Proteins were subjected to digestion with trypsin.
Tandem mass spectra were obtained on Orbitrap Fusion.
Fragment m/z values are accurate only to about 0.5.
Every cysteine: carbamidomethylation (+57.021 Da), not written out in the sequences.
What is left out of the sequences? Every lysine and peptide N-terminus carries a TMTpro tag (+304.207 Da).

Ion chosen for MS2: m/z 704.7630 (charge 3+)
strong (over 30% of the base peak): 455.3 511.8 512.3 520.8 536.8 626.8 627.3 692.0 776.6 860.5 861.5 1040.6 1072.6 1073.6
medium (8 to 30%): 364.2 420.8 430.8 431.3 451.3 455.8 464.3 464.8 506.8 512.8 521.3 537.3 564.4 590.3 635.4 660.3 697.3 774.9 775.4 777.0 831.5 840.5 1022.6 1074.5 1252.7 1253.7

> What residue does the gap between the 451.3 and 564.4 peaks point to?
A gap of 113.1 fits leucine or isoleucine (L/I), residue mass 113.1.

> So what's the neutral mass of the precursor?
2111.267 Da [(m/z − 1.00728) × 3].

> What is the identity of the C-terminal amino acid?
That is lysine (K).

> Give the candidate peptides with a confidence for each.
TLAHLSLPDPQALK, probability 99%

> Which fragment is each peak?
y1: 451.3
y2: 564.4
y3: 635.4
y5: 860.5
y5^2+: 430.8
y7: 1072.6
y7^2+: 536.8
b3: 590.3
b4^2+: 364.2
b5: 840.5
b5^2+: 420.8
b6^2+: 464.3
b7: 1040.6
b7^2+: 520.8
b9: 1252.7
b9^2+: 626.8
b12^2+: 774.9
b13^2+: 831.5
b7-H2O: 1022.6
b7-H2O^2+: 511.8
y5 isotope: 861.5
y7 isotope: 1073.6

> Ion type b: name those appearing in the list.
b3, b4, b5, b6, b7, b9, b12 and b13.

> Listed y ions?
y1, y2, y3, y5 and y7.